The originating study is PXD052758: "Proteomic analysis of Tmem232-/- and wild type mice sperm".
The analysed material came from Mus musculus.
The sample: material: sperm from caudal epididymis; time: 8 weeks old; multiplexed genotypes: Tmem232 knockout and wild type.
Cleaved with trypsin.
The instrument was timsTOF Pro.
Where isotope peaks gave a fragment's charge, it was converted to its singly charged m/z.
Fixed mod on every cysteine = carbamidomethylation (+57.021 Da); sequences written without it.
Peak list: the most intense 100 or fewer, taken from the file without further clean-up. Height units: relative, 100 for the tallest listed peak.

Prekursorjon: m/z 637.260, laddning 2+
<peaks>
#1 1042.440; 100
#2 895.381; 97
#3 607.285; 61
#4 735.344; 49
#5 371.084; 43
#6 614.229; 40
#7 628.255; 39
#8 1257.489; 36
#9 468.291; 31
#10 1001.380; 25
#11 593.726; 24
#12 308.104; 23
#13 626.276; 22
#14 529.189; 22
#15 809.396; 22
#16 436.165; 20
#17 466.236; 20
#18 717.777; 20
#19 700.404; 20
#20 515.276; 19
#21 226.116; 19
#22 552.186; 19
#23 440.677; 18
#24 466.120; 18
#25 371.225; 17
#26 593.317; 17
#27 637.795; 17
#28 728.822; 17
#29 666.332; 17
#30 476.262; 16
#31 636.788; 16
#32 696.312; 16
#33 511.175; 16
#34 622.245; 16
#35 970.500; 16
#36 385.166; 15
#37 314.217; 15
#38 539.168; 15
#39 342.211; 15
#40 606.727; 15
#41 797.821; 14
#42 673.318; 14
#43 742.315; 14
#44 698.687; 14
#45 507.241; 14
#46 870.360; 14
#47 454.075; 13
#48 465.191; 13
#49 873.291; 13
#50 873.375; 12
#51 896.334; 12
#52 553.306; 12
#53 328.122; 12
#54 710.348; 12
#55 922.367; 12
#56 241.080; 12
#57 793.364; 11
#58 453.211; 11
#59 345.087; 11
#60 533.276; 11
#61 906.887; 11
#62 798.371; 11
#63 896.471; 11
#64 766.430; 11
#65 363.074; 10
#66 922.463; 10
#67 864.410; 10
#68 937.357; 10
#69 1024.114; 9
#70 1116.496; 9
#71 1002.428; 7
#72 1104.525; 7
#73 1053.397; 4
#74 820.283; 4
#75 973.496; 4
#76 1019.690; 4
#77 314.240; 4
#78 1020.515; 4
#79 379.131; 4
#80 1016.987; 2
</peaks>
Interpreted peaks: 607.285 y5, 735.344 y6 +Q, 895.381 y7 +C, 1042.440 y8 +F, 539.168 b4, 511.175 a4, 628.255 p-H2O^2, 436.165 internal FCQ
Leading candidate: CAFCQTAMER (prob. 0.90)
Modifications: only the fixed ones; Matched intensity: 27%; Bonds covered: 4 of 9; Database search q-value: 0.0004; Protein: Serine protease inhibitor Kazal-type 12 (Spink12, Q9D256); Protein's organism: Mus musculus; Neutral mass: 1272.505 Da